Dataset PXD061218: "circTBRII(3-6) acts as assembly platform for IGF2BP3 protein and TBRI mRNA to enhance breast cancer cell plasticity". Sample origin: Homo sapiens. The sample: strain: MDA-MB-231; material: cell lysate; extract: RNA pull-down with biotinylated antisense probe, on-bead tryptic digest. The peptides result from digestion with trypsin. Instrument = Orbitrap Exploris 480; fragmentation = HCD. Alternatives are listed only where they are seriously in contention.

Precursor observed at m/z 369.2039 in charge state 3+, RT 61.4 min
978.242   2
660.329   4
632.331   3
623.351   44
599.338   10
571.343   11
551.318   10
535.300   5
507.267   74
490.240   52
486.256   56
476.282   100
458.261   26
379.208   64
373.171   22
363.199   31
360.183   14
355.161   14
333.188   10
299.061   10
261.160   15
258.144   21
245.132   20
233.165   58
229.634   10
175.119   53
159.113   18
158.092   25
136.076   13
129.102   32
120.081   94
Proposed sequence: KEDIIQGFR, probability 99%
Monoisotopic mass: 1104.5928 Da | Species: Homo sapiens | Precursor neutral mass: 1104.590 Da | Cleavage: one end was not made by the enzyme
Peaks accounted for:
978.242   2 [?]
660.329   4 [?]
632.331   3 [?]
623.351   44 [?]
599.338   10 [b5]
571.343   11 [a5]
551.318   10 [?]
535.300   5 [?]
507.267   74 [y4]
490.240   52 [y4-NH3]
486.256   56 [b4]
476.282   100 [?]
458.261   26 [a4]
379.208   64 [y3]
373.171   22 [b3]
363.199   31 [precursor-H2O+++]
360.183   14 [?]
355.161   14 [b3-H2O]
333.188   10 [?]
299.061   10 [?]
261.160   15 [?]
258.144   21 [b2]
245.132   20 [?]
233.165   58 [?]
229.634   10 [?]
175.119   53 [y1]
159.113   18 [?]
158.092   25 [y1-NH3]
136.076   13 [?]
129.102   32 [?]
120.081   94 [imm. F]